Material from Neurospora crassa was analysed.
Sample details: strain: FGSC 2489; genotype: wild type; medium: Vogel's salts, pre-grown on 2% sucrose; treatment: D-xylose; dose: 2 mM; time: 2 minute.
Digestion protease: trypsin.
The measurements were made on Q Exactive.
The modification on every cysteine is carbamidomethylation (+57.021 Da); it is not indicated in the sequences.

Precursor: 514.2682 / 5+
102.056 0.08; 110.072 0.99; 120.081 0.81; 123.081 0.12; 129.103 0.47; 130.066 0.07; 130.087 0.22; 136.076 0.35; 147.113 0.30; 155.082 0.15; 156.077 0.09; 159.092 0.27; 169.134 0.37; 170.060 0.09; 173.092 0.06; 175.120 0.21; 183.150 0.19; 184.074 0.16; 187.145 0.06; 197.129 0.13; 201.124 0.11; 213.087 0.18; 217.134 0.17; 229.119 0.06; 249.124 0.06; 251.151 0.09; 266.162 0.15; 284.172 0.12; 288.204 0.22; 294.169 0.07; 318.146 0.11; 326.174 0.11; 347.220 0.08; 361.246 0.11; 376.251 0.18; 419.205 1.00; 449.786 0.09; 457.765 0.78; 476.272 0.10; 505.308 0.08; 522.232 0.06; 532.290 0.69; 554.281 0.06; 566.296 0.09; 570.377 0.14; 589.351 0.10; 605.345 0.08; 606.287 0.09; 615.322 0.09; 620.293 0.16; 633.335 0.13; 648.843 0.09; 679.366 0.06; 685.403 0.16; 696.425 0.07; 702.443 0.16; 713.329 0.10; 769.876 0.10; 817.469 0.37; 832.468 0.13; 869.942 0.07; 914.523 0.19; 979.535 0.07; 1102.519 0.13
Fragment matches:
- y1, 147.113
- y2, 284.172
- y5, 696.425
- y13 2+, 869.942
- b3, 419.205
- b4, 532.290
- b5, 633.335
- y1-H2O, 129.103
- y1-NH3, 130.087
- y2-H2O, 266.162
- b5-H2O, 615.322
- a5, 605.345
- imm. E, 102.056
- imm. H, 110.072
- imm. F, 120.081
- imm. W, 159.092
ID: RFDLTPVFNREETEHWLLHK [0.90]
Modifications: none | Formula: C118H175N33O32 | Theoretical neutral mass: 2566.3081 Da | Cleavages seen: 7 of 19 | Taxon: Neurospora crassa | Observed mass: 2566.305 Da | Order not fixed by the main ion series: R1-D3, P6-V7, F8-H15, W16-L18